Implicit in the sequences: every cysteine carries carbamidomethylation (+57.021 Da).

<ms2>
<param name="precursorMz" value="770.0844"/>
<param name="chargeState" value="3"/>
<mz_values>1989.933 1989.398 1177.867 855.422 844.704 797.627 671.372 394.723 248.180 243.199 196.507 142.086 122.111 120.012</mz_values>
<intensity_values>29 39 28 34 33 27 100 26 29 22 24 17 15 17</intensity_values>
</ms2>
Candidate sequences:
- NEQLEQLLIQVDTLPALQDK (low)
Explained peaks: 671.372 [y6]; 855.422 [b7]

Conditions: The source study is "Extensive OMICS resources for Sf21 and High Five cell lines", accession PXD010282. Organisms in this study: Spodoptera frugiperda and Trichoplusia ni. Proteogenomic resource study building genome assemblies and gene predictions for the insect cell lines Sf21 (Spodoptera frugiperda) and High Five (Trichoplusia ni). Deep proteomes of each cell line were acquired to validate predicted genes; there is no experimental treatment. Conditions of this sample: strain: High Five; material: cells; extract: tryptic peptides, high pH reversed-phase prefractionated; method: MaxQuant Andromeda peak list, HCD FTMS. Cleavage enzyme: trypsin. Fragment m/z values are singly charged equivalents where a charge could be assigned, and as recorded otherwise.